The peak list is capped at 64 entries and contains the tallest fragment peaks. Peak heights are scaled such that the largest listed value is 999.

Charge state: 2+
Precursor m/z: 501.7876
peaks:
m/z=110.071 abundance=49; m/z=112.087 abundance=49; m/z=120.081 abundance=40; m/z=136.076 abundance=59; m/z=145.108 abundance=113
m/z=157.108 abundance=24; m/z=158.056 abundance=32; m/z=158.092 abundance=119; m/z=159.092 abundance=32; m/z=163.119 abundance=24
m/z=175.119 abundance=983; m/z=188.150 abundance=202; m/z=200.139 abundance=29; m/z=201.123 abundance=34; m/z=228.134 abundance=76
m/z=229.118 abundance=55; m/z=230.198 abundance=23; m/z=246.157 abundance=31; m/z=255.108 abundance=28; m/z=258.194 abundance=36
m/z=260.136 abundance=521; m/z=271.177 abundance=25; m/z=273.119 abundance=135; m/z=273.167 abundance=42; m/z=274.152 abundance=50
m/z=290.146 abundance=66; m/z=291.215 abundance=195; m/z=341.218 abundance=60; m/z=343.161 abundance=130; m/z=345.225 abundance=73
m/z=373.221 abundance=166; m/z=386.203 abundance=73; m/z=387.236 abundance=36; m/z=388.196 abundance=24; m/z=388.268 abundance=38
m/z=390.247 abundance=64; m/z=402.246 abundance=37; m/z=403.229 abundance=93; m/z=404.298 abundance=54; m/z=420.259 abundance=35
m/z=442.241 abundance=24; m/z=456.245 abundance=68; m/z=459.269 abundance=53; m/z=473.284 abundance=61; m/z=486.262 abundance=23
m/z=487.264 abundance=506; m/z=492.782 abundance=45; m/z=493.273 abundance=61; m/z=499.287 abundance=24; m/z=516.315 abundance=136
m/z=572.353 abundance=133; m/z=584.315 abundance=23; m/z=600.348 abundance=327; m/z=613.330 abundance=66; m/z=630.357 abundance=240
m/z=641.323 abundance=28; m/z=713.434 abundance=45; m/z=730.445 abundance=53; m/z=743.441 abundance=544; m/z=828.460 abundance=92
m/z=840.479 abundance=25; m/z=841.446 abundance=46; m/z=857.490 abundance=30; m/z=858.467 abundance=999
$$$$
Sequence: (itraq4)-DLNLLDR (confident)
Elemental formula: C40[13C]3H75N12[15N]O14
Monoisotopic mass: 1001.5627 Da
Bond coverage: 6 of 6
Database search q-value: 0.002
Order not fixed by the main ion series: none
Labelled peaks:
175.119,y1
290.146,y2
403.229,y3
516.315,y4
630.357,y5
743.441,y6
260.136,b1
373.221,b2
487.264,b3
600.348,b4
713.434,b5
828.460,b6
157.108,y1-18
158.092,y1-17
273.119,y2-17
386.203,y3-17
499.287,y4-17
613.330,y5-17
345.225,a2
459.269,a3
572.353,a4
492.782,p-18^2+
493.273,p-17^2+
200.139,internal-LN-28
201.123,internal-LD-28
228.134,internal-LN
229.118,internal-LD
341.218,internal-LNL
456.245,internal-NLLD
112.087,imm R-17
145.108,intact tag

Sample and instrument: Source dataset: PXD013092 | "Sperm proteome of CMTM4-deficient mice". Taxon: Mus musculus. Conditions of this sample: material: sperm; itraq mix: Cmtm4 knockout and wild type. Proteolysis was carried out with trypsin. MS/MS acquired on Q Exactive.